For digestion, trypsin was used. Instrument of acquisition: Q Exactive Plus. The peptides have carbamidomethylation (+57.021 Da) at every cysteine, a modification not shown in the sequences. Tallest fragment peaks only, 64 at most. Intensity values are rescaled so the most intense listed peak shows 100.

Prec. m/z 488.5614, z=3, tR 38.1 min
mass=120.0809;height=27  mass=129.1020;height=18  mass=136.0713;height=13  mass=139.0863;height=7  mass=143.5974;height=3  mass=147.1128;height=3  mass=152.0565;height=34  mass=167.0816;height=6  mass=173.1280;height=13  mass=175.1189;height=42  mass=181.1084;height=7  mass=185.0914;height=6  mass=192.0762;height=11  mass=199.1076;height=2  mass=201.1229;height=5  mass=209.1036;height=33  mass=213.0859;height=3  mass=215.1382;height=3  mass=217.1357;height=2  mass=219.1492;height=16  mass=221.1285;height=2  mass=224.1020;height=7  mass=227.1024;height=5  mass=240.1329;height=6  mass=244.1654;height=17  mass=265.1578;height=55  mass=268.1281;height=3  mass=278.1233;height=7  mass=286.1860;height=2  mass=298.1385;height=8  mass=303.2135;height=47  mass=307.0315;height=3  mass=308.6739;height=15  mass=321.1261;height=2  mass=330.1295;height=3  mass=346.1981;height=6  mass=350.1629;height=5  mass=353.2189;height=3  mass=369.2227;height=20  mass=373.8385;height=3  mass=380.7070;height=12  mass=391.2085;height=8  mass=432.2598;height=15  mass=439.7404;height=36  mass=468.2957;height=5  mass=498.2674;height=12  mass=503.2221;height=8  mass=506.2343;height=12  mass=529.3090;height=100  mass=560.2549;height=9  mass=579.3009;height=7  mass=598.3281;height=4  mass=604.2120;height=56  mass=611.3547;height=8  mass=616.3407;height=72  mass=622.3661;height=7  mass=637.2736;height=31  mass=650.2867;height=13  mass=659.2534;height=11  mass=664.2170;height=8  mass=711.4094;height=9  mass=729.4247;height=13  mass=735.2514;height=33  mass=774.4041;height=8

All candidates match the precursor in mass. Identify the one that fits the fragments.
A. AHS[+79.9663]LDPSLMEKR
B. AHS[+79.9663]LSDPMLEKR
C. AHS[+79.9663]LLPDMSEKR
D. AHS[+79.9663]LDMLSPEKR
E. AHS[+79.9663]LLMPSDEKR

AHS[+79.9663]LDMLSPEKR, candidate D. The number of matched b and y ions is 5 for A, 4 for B, 5 for C, 11 for D and 4 for E.

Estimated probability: 0.99
Ion assignments: 175.1189 (y1), 303.2135 (y2), 432.2598 (y3), 529.3090 (y4), 265.1578 (y4++), 616.3407 (y5), 308.6739 (y5++), 729.4247 (y6), 209.1036 (b2), 604.2120 (b5), 735.2514 (b6), 286.1860 (y2-NH3), 143.5974 (y2-NH3++), 598.3281 (y5-H2O), 711.4094 (y6-H2O), 579.3009 (y10-H3PO4++), 278.1233 (b3-H3PO4), 391.2085 (b4-H3PO4), 506.2343 (b5-H3PO4), 637.2736 (b6-H3PO4), 181.1084 (a2), 167.0816 (int(SP-H2O)), 173.1280 (int(LS-CO)), 185.0914 (int(SP)), 199.1076 (int(PE-CO)), 201.1229 (int(LS)), 227.1024 (int(PE))